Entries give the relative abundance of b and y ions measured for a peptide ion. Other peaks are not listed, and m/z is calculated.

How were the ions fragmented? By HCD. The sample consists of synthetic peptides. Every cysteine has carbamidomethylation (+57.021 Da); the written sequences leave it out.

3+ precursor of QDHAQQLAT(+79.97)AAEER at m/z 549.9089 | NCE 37
175.119	74	y1
244.093	6	b2
290.627	23	b5^2+
304.162	76	y2
354.657	27	b6^2+
381.152	20	b3
433.204	33	y3
452.189	32	b4
504.241	100	y4
575.278	76	y5
580.247	68	b5
708.306	83	b6
821.390	19	b7

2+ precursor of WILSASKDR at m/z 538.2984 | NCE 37
175.119	25	y1
288.659	2	y5^2+
290.146	3	y2
300.171	18	b2
332.175	6	y6^2+
388.717	6	y7^2+
413.255	1	b3
418.241	2	y3
445.259	2	y8^2+
505.273	9	y4
576.310	13	y5
663.342	48	y6
776.426	100	y7
889.510	15	y8

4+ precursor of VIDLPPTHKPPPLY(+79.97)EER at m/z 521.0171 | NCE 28
175.119	3	y1
213.160	7	b2
304.162	2	y2
328.187	3	b3
492.215	3	y7^2+
515.248	6	y12^3+
540.742	11	y8^2+
547.599	100	y13^3+
585.294	6	y14^3+
604.789	3	y9^2+
623.636	6	y15^3+
661.331	3	y16^3+
673.319	3	y10^2+
676.234	4	y4
772.369	19	y12^2+
820.895	33	y13^2+
877.437	1	y14^2+
886.371	6	y6
934.951	1	y15^2+
983.423	1	y7
1080.476	14	y8

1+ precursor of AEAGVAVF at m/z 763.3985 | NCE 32
166.086	9	y1
201.087	57	b2
265.155	17	y2
272.124	61	b3
329.146	87	b4
428.214	84	b5
499.251	100	b6
598.320	10	b7

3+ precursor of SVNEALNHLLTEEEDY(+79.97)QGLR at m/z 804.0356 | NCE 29
175.119	21	y1
187.108	54	b2
345.224	22	y3
473.283	15	y4
716.313	56	y5
831.340	76	y6
841.875	13	y13^2+
955.438	36	y15^2+
960.382	19	y7
978.500	18	b9
990.957	81	y16^2+
1055.478	19	y17^2+
1089.425	22	y8
1091.584	45	b10
1112.500	100	y18^2+
1218.467	20	y9
1319.515	65	y10

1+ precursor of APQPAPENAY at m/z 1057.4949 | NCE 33
169.097	8	b2
253.118	1	y2
297.156	17	b3
367.161	8	y3
394.208	23	b4
465.246	34	b5
496.204	2	y4
593.257	100	y5
664.294	8	y6
761.346	64	y7
805.384	5	b8
876.421	7	b9
889.405	3	y8
986.458	5	y9

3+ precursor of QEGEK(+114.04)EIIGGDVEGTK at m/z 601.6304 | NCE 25
147.113	1	y1
258.108	3	b2
305.182	4	y3
381.685	1	y8^2+
408.180	2	b6^2+
434.225	3	y4
438.227	12	y9^2+
444.173	2	b4
464.722	9	b7^2+
494.769	1	y10^2+
521.264	3	b8^2+
533.293	4	y5
648.320	3	y6
680.359	2	y12^2+
705.341	16	y7
762.363	100	y8
773.391	5	y14^2+
815.353	6	b6
875.447	39	y9
928.437	11	b7
988.531	4	y10
1117.573	1	y11

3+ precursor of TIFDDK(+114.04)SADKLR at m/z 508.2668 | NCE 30
175.119	4	y1
215.139	11	b2
288.203	2	y2
416.298	7	y3
466.270	9	y7^2+
523.783	18	y8^2+
531.325	3	y4
581.297	19	y9^2+
602.362	5	y5
654.831	100	y10^2+
689.394	13	y6
711.373	3	y11^2+
931.532	1	y7
1046.559	2	y8

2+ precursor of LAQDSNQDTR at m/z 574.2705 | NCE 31
175.119	28	y1
185.128	16	b2
276.167	62	y2
313.187	10	b3
391.194	11	y3
482.210	15	y8^2+
519.252	10	y4
720.327	46	y6
835.354	100	y7
963.413	61	y8
1034.450	16	y9

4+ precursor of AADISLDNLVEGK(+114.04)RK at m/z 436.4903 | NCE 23
143.081	10	b2
147.113	3	y1
258.108	18	b3
277.500	2	y6^3+
301.690	4	y4^2+
315.194	2	y7^3+
366.212	23	y5^2+
371.193	12	b4
391.551	4	y9^3+
415.746	99	y6^2+
429.246	6	y10^3+
458.225	28	b5
472.288	33	y7^2+
529.309	71	y8^2+
571.309	6	b6
586.823	100	y9^2+
602.373	5	y4
643.365	21	y10^2+
686.336	7	b7
686.881	48	y11^2+
731.416	8	y5
800.378	10	b8
830.484	5	y6